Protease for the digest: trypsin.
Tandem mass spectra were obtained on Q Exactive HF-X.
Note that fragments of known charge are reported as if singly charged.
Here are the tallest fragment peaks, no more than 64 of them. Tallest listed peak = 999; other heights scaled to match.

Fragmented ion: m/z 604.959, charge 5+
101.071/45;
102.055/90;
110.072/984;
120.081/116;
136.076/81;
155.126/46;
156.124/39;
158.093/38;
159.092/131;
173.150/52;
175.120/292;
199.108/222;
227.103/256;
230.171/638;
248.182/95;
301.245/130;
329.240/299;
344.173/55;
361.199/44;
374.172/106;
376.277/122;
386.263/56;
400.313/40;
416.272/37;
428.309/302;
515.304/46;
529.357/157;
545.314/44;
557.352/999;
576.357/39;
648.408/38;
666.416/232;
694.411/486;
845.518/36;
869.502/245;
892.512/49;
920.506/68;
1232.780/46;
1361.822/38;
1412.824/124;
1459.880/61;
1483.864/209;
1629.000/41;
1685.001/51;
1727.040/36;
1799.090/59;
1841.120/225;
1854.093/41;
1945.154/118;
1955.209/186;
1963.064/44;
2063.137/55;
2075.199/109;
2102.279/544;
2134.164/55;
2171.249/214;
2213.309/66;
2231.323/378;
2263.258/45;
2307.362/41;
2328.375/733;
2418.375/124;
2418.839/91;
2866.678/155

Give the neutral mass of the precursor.
3019.759 Da, the result of (m/z minus 1.00728) times 5.

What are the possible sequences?
[TMT6plex]-VVEHPEFLK[TMT6plex]AGK[TMT6plex]EPGLQIWR
Confidence: 99%

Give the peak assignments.
101.071 = Imm-Q | 102.055 = Imm-E | 110.072 = Imm-H | 120.081 = Imm-F | 158.093 = y_1-NH3+ | 159.092 = Imm-W | 175.120 = y_1+ | 199.108 = int(PE-CO) | 227.103 = int(PE) | 230.171 = whole tag | 301.245 = a_1+ | 329.240 = b_1+ | 344.173 = y_2-NH3+ | 361.199 = y_2+ | 374.172 = int(PEF) | 400.313 = a_2+ | 428.309 = b_2+ | 529.357 = a_3+ | 557.352 = b_3+ | 666.416 = a_4+ | 694.411 = b_4+ | 869.502 = y_7+ | 892.512 = a_6+ | 920.506 = b_6+ | 1412.824 = y_10+ | 1483.864 = y_11+ | 1841.120 = y_12+ | 2213.309 = y_15-NH3+ | 2231.323 = b_14-H2O+

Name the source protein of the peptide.
Gelsolin (GSN, P06396), residues 53 to 72 (shared; other genes: 1).

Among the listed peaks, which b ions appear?
b1, b2, b3, b4 and b6.